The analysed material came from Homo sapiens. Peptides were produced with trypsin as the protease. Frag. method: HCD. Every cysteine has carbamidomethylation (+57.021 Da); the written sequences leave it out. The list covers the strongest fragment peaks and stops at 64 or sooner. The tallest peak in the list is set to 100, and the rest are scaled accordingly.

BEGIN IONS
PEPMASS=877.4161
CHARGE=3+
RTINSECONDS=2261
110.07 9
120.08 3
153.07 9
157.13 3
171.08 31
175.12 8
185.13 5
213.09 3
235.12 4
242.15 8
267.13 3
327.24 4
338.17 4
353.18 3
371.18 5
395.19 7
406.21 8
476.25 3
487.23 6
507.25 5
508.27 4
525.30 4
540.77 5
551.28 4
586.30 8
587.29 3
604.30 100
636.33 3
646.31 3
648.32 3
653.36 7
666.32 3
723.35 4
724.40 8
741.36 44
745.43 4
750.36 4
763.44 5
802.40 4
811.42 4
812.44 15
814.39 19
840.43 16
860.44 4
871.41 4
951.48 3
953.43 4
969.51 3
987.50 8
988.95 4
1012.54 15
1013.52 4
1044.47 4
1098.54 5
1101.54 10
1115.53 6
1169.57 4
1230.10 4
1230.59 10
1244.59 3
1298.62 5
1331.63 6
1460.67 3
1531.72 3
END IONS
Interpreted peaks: [(175.12, "y1"), (406.21, "y4"), (507.25, "y5"), (604.30, "y6"), (741.36, "y7"), (371.18, "y7^2"), (840.43, "y8"), (987.50, "y9"), (1101.54, "y10"), (551.28, "y10^2"), (1230.59, "y11"), (1331.63, "y12"), (666.32, "y12^2"), (1460.67, "y13"), (1531.72, "y14"), (953.43, "y18^2"), (988.95, "y19^2"), (1230.10, "y24^2"), (586.30, "y6-H2O"), (587.29, "y6-NH3"), (723.35, "y7-H2O"), (969.51, "y9-H2O"), (1044.47, "y20-NH3^2"), (267.13, "b2-H2O"), (338.17, "b3-H2O"), (395.19, "b4-H2O"), (508.27, "b5-H2O"), (636.33, "b6-H2O"), (871.41, "p-H2O^3"), (157.13, "internal LA-CO"), (185.13, "internal LA"), (235.12, "internal HP"), (242.15, "internal LQ"), (110.07, "imm(H)"), (120.08, "imm(F)")]
Sequence: [+42.0106]-ELAGLQASGTEAETENFVHPTGSSR
Certainty: 0.99
Elemental formula: C110H172N32O43
Theoretical neutral mass: 2629.2256 Da
Backbone bonds with an ion: 15 of 24
Measured neutral mass: 2629.226 Da
Residues whose order the peaks leave open: L2-Q6, S8-E11, G22-S24